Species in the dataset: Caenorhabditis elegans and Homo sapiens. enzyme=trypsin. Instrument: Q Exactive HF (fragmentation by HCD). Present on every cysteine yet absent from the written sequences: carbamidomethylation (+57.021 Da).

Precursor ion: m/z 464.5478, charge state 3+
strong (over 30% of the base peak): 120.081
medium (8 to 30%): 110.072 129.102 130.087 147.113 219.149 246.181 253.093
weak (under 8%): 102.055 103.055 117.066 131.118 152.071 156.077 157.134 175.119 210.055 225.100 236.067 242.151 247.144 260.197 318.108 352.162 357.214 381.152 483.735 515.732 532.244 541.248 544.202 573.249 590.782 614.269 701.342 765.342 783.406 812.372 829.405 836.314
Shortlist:
- FVDHQNM[Oxidation]EEVK: 0.99
PTMs: oxidation on M7 | Precursor error: +2.0 ppm | Explained intensity: 83% | Protein match: Dehydrogenase/reductase SDR family member 1 (dhs-9, Q9N538) | Protein's organism: Caenorhabditis elegans | Neutral mass: 1390.622 Da
Labelled peaks: 147.113 y1 +K; 246.181 y2 +V; 765.342 y6; 515.732 y8++ +HQ; 573.249 y9++ +D; 247.144 b2 +FV; 129.102 y1-H2O; 130.087 y1-NH3; 357.214 y3-H2O; 701.342 y6-CH4SO; 829.405 y7-CH4SO; 483.735 y8-CH4SO++; 541.248 y9-CH4SO++; 219.149 a2; 225.100 internal DH-CO; 253.093 internal DH; 352.162 internal VDH; 381.152 internal DHQ; 102.055 imm(E); 110.072 imm(H); 120.081 imm(F)